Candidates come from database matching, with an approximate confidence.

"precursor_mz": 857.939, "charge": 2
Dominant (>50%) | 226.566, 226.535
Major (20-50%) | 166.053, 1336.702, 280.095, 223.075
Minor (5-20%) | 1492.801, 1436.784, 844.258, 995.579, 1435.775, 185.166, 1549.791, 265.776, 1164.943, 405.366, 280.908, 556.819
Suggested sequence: VLLVRPETSPEDVGGM(+15.99)
Probability correct: 90%
Other candidates: nothing close
Monoisotopic mass: 1713.8607 Da; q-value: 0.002; Observed mass: 1713.863 Da; Cleavage: one end was not made by the enzyme; Order taken from the database: V1-S9, P10-D12
Fragment annotation: 166.053 (y1), 185.166 (a2), 223.075 (y2), 280.095 (y3), 995.579 (b9), 1336.702 (b12), 1435.775 (b13), 1436.784 (b13 13C), 1492.801 (b14)

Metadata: Source species: Fervidobacterium gondwanense DSM 13020. Experimental condition: strain: DSM 13020; genome: CP126501. The proteins underwent trypsin digestion. Which instrument? Orbitrap Exploris 480.